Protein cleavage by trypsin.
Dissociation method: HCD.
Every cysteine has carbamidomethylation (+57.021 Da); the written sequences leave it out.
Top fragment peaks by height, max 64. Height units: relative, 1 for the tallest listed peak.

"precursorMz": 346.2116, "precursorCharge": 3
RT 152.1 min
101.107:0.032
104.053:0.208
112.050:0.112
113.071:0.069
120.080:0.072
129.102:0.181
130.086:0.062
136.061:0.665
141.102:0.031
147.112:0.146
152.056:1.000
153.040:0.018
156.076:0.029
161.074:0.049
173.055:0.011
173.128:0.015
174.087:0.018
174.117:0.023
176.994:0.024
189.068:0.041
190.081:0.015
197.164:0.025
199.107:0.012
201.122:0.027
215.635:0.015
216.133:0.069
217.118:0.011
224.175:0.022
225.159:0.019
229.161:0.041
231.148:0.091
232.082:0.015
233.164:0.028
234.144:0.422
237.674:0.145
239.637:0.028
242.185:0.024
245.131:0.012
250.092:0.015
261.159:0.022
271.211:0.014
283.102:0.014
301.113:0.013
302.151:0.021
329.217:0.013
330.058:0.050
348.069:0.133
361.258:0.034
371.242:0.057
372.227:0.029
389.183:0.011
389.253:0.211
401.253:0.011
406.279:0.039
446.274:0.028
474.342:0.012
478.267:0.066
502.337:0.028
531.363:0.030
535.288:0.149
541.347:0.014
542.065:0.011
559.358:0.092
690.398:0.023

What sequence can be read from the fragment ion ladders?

The precursor at m/z 346.2116 with charge 3+ has a neutral mass of 1035.613 Da.

For the y series, read from the C-terminus and start from water plus a proton (19.018):
y1 147.112: +128.094 = K
y2 234.144: +87.032 = S
y4 478.267: +244.123 = possibly F + P, or L/I + M
y5 535.288: +57.021 = G
Taking the last y ion from MH+ leaves 501.33 = an unresolved gap

Reading the b ions from the N-terminus, with a proton (1.007) as the start:
b2 242.185: +241.178 = possibly K + L/I
b3 389.253: +147.068 = F
b4 502.337: +113.084 = L/I
b5 559.358: +57.021 = G
b6 690.398: +131.040 = M
From the final b ion to the whole peptide (MH+ minus water): 328.21 = an unresolved gap

Between the cleavages of b 690.398 and y 234.144, by the precursor mass: 113.09 = L/I

From these steps alone: <241.178>FLGMLSK. Any L could be I.

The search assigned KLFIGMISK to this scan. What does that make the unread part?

Gap 241.178 -> KL (241.179)
Total: 1035.615 Da calculated, 1035.613 Da from the precursor.

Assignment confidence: very strong, 99%
Fragment matches:
mz,ion
101.107,a1+
104.053,imm. M
120.080,imm. F
129.102,y1-H2O+
130.086,y1-NH3+
147.112,y1+
174.117,y3++
216.133,y2-H2O+
217.118,y2-NH3+
224.175,b2-H2O+
225.159,b2-NH3+
234.144,y2+
239.637,y4++
242.185,b2+
302.151,internal IGM
329.217,y3-H2O+
361.258,a3+
371.242,b3-H2O+
372.227,b3-NH3+
389.183,internal GMIS
389.253,b3+
474.342,a4+
478.267,y4+
502.337,b4+
531.363,a5+
535.288,y5+
541.347,b5-H2O+
559.358,b5+
690.398,b6+